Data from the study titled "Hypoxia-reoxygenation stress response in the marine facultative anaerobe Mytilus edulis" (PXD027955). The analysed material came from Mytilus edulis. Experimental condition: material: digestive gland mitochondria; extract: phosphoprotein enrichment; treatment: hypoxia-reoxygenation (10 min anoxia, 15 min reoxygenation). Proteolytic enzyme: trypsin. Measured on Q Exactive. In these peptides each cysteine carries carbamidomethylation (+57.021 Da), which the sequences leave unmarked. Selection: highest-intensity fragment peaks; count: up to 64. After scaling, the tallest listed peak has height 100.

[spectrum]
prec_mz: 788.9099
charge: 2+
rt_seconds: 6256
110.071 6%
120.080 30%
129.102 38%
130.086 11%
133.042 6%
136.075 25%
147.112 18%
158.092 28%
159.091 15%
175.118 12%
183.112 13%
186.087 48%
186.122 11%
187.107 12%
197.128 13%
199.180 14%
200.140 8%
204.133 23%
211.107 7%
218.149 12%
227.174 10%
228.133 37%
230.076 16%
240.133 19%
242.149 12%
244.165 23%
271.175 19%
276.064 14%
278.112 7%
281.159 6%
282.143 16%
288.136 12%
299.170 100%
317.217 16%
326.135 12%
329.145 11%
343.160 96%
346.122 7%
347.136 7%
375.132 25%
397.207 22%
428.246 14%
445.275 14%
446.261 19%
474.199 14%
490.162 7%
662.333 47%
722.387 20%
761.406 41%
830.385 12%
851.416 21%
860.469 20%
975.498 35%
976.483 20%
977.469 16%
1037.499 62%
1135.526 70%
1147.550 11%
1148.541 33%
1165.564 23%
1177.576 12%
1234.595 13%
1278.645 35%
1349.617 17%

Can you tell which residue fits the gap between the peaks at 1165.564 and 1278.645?
Difference 113.081, in line with leucine or isoleucine (L/I) (residue mass 113.084).

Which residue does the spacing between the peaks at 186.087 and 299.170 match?
Spacing 113.083 -> leucine or isoleucine (L/I), residue mass 113.084.

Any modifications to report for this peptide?
No, nothing to report.

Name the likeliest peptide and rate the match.
NALLQWENYNLAK
Conf.: high, 99%

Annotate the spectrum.
- 147.112: y1
- 218.149: y2
- 445.275: y4
- 722.387: y6
- 851.416: y7
- 1037.499: y8
- 1165.564: y9
- 1278.645: y10
- 186.087: b2
- 299.170: b3
- 129.102: y1-H2O
- 130.086: y1-NH3
- 200.140: y2-H2O
- 428.246: y4-NH3
- 1147.550: y9-H2O
- 1148.541: y9-NH3
- 281.159: b3-H2O
- 282.143: b3-NH3
- 158.092: a2
- 271.175: a3
- 136.075: immonium Y
- 159.091: immonium W
Likely co-fragmented peptide: LNDVCDVVSEELGK [z=2] - y2 204.133, b2 228.133, y3 317.217, b3 343.160, y4 446.261, y6 662.333, y7 761.406, y8 860.469, y9 975.498, y10 1135.526, y11 1234.595, y12 1349.617